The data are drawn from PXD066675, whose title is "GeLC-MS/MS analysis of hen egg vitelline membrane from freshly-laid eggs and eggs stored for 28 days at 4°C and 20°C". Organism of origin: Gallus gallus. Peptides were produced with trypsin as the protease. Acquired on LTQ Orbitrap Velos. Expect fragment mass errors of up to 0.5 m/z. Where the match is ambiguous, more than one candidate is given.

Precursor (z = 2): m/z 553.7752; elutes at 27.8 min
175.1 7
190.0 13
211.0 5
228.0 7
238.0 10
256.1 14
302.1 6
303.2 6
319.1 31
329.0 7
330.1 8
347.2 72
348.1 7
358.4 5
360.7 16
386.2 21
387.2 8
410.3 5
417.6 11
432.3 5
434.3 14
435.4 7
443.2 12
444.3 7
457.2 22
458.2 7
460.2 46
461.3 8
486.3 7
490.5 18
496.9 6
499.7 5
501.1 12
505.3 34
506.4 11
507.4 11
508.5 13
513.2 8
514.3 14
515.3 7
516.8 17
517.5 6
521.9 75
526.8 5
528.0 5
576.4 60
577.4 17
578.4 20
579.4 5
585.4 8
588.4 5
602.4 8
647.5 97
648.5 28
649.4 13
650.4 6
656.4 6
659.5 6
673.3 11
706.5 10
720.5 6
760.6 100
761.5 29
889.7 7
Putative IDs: {"C[Carbamidomethyl]E[Carbamidomethyl]LAAAMKR": "favoured", "[Carbamidomethyl]-C[Carbamidomethyl]ELAAAMKR": "outside chance"}
Measured neutral mass: 1105.536 Da
Matched peaks, taking the likeliest candidate: y7 at 760.6 | y6 at 647.5 | b2 at 347.2 | y5 at 576.4 | b3 at 460.2 | y4 at 505.3 | a2 at 319.1 | y7 iso1 at 761.5 | y6 iso1 at 648.5 | y5 iso1 at 577.4 | y3 at 434.3 | b3-NH3 at 443.2 | b6 at 673.3 | y4 iso1 at 506.4 | b4-H2O at 513.2 | b5 at 602.4 | b3 iso1 at 461.3 | y1 at 175.1 | y2 at 303.2 | a3 at 432.3